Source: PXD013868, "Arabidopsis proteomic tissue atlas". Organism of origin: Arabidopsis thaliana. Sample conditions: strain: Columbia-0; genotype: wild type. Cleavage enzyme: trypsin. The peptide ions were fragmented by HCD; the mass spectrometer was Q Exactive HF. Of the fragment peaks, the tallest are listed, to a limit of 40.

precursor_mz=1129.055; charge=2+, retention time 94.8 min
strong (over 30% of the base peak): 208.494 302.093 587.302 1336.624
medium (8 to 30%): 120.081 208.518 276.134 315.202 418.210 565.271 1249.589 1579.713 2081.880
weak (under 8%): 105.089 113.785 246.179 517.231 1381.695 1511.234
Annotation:
120.081	immonium F
246.179	y2
276.134	int(FQ)
418.210	b4
565.271	b5
587.302	y5
1249.589	y11
1336.624	y12
Candidate: AAFQFISGVSPSDYTVPEDVK
Confidence in the match: 0.90
Runners-up: n/a
Modified residues: none
Theoretical neutral mass: 2256.0950 Da
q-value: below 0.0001
Precursor neutral mass: 2256.095 Da